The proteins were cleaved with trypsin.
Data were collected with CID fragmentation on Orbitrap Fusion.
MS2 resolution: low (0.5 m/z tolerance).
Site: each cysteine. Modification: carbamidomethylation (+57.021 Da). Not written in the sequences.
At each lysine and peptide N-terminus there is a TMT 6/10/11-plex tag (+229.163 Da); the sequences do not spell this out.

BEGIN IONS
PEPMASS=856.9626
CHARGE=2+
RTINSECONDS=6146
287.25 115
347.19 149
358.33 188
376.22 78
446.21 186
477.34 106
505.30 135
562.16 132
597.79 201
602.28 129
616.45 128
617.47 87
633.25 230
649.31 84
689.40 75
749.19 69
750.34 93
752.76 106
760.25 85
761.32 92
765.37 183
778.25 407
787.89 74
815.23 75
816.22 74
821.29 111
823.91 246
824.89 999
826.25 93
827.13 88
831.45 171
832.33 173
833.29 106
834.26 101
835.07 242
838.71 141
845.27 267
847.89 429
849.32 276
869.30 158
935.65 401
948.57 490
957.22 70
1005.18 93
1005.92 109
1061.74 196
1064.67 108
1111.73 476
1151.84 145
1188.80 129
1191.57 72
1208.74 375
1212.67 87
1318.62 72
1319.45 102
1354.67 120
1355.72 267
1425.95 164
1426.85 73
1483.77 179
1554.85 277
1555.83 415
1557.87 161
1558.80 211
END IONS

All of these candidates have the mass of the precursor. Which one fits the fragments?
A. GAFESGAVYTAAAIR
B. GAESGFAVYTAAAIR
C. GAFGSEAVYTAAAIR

It is C, GAFGSEAVYTAAAIR. The matched b and y ions number 16 for A, 14 for B and 19 for C.

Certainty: near certain, 99%
Labelled peaks:
287.25 → b1
358.33 → b2
477.34 → a3
505.30 → b3
562.16 → b4
602.28 → y6
649.31 → b5
750.34 → a6
765.37 → y7
778.25 → b6
831.45 → b7-H2O
847.89 → precursor-H2O(2+)
849.32 → b7
935.65 → y9
948.57 → b8
1064.67 → y10
1111.73 → b9
1151.84 → y11
1191.57 → y12-NH3
1208.74 → y12
1212.67 → b10
1354.67 → b12
1355.72 → y13
1425.95 → b13